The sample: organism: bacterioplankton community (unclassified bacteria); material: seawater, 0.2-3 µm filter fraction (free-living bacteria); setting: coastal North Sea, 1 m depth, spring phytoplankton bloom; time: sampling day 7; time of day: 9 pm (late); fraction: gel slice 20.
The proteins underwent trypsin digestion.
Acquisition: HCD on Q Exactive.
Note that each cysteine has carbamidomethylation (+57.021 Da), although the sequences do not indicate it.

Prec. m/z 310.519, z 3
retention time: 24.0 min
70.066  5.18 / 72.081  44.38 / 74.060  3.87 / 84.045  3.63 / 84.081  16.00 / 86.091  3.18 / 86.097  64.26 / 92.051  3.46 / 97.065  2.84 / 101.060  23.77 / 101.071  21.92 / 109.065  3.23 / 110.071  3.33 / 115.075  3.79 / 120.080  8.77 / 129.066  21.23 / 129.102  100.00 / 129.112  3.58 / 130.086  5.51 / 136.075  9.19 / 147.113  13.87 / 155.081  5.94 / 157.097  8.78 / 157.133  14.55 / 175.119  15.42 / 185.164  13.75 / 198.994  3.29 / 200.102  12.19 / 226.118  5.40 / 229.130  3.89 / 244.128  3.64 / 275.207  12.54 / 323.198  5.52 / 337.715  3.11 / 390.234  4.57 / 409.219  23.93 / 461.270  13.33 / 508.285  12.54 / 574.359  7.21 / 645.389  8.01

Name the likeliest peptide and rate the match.
GVGAAIADKK
Certainty: 99%

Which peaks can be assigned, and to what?
147.113 = y(1), 74.060 = y(1) 2+, 275.207 = y(2), 390.234 = y(3), 461.270 = y(4), 574.359 = y(5), 645.389 = y(6), 323.198 = y(6) 2+, 157.097 = b(2), 130.086 = y(1)-NH3, 129.102 = a(2), 101.071 = int. GA-CO, 129.066 = int. GA, 200.102 = int. GAA, 244.128 = int. DK, 72.081 = V immonium, 84.081 = K-NH3 immonium, 86.097 = L/I immonium

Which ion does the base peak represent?
The signal at m/z 129.102 is annotated a(2): the first 2 residues (GV), charge 1+, minus CO.

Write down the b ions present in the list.
b2.

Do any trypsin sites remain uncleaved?
1, located after K9.